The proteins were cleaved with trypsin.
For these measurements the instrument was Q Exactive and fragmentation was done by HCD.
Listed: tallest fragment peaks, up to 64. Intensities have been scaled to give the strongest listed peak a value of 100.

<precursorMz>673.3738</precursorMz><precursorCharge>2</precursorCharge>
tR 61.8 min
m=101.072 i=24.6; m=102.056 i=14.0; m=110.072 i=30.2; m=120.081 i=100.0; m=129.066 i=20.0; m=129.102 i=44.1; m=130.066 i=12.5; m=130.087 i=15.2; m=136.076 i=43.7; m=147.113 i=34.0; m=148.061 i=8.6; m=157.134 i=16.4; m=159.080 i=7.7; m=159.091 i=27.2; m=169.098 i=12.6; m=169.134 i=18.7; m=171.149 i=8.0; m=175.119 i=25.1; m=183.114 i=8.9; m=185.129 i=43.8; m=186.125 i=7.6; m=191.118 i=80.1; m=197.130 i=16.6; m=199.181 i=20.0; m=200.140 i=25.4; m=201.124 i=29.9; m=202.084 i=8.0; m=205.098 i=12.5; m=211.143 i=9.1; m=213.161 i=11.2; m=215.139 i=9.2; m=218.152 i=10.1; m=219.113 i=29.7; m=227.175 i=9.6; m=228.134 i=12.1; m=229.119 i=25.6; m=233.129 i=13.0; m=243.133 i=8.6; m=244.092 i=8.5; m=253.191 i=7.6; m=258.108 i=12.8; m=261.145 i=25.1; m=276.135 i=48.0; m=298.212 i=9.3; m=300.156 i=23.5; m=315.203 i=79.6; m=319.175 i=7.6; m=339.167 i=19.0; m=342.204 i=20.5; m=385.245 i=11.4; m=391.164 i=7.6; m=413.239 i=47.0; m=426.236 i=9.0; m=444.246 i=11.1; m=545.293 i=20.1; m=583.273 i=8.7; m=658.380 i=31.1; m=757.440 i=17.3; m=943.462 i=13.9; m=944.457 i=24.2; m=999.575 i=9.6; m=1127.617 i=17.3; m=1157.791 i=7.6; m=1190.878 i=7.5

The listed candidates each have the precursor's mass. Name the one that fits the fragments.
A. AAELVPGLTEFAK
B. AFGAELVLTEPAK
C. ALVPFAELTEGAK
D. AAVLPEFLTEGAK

B
Totals of matched b and y ions: 2 for A, 10 for B, 3 for C and 2 for D.

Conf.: confident, 99%
Fragment matches: imm. F (120.081), a2 (191.118), y3 (315.203), b3 (276.135), internal-AELV (413.239), y1-18 (129.102), y1 (147.113), y6 (658.380), y2-17 (201.124), b2 (219.113), y2-18 (200.140), internal-ELV (342.204), y5 (545.293), y7 (757.440), y1-17 (130.087), imm. E (102.056), internal-GAE (258.108), y4 (444.246), y2 (218.152), y9 (999.575), y4-18 (426.236)